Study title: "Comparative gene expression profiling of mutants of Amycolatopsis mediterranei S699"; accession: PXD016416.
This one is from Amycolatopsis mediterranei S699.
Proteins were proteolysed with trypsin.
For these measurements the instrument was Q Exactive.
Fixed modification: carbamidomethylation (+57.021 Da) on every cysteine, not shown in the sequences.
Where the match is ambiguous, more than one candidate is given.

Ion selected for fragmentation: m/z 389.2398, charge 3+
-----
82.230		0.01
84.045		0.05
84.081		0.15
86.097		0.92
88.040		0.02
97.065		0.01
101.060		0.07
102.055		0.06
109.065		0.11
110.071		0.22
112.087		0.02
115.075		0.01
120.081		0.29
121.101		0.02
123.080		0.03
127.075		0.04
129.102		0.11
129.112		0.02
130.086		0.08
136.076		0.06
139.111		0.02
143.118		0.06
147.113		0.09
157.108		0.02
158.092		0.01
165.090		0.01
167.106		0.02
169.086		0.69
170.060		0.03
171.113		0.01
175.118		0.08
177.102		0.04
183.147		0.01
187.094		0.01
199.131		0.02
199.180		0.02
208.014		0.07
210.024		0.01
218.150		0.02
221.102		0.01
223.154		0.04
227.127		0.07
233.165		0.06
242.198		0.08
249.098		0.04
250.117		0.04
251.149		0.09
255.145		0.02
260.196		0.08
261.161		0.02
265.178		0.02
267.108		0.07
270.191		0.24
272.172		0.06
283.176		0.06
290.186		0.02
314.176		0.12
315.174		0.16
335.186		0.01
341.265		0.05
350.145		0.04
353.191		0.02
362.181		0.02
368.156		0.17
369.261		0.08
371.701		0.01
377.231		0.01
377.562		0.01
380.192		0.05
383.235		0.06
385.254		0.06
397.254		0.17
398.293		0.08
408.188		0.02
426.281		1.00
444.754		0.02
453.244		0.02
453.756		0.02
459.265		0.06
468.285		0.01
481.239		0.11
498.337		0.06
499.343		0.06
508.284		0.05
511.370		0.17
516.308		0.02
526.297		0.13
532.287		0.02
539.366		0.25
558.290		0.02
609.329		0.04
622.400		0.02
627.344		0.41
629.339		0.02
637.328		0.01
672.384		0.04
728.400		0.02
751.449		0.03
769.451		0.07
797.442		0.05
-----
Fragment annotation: 147.113 = y1 +K, 260.196 = y2 +L, 397.254 = y3 +H, 199.131 = y3++, 526.297 = y4 +E, 627.344 = y5 +T, 314.176 = y5++, 797.442 = y7 +GL, 270.191 = b2 +RI, 369.261 = b3 +V, 426.281 = b4 +G, 539.366 = b5 +L, 769.451 = b7 +TE, 453.756 = b8++ +H, 129.102 = y1-H2O, 130.086 = y1-NH3, 508.284 = y4-H2O, 609.329 = y5-H2O, 622.400 = b6-H2O, 751.449 = b7-H2O, 444.754 = b8-H2O++, 129.112 = a1, 242.198 = a2, 341.265 = a3, 511.370 = a5, 383.235 = p-H2O+++, 143.118 = int. GL-CO, 171.113 = int. GL, 223.154 = int. HL-CO, 249.098 = int. EH-H2O, 251.149 = int. HL, 267.108 = int. EH, 350.145 = int. TEH-H2O, 362.181 = int. EHL-H2O, 368.156 = int. TEH, 380.192 = int. EHL, 481.239 = int. LTEH, 84.045 = Imm-E-H2O, 84.081 = Imm-K-NH3, 86.097 = Imm-L/I, 102.055 = Imm-E, 110.071 = Imm-H, 112.087 = Imm-R-NH3
ID: RIVGLTEHLK
Match probability: 99%
Elemental formula: C52H92N16O14; Calculated mass: 1164.6979 Da; Share of listed intensity explained: 66%; Bonds covered: 8 of 9; From protein: Small ribosomal subunit protein uS15 (rpsO, A0A9R0UBK1); Protein positions: 35-44; Protein's organism: Amycolatopsis mediterranei